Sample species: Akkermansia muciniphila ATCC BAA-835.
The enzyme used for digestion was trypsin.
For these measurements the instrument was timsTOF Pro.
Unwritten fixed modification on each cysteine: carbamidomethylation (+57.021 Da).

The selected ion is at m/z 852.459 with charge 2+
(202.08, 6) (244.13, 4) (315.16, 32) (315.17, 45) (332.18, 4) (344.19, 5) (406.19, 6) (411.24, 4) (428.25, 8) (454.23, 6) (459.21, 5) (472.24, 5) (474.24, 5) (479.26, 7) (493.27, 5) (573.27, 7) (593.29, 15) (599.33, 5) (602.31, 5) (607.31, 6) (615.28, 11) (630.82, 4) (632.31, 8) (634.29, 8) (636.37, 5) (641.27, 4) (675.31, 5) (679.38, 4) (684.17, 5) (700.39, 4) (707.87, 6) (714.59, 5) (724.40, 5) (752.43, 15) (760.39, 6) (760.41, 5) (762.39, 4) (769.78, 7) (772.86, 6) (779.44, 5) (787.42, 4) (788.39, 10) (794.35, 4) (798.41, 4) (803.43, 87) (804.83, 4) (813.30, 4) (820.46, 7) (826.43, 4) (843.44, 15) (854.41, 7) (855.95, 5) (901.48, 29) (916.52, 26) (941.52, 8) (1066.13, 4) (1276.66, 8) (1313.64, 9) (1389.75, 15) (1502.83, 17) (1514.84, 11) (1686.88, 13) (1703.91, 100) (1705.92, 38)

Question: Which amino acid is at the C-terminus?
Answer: Lysine (K)

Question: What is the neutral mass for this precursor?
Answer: Mass (neutral) 1702.903 Da, computed as (m/z − 1.00728) × 2.

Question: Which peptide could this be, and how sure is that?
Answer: SNLIGM[+15.9949]GVLPLNFANK 0.99

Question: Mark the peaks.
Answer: 479.26 y4, 593.29 y5, 803.43 y7, 916.52 y8, 1276.66 y12, 1389.75 y13, 1502.83 y14, 202.08 b2, 315.17 b3, 428.25 b4, 632.31 b6, 788.39 b8, 901.48 b9, 244.13 y2-NH3, 615.28 b6-NH3, 820.46 precursor-CH4SO^2, 843.44 precursor-H2O^2, 1703.91 precursor

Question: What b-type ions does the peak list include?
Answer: b2, b3, b4, b6, b8 and b9.

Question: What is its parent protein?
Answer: Aconitate hydratase (Amuc_0904, B2UQK1), residues 829 to 844.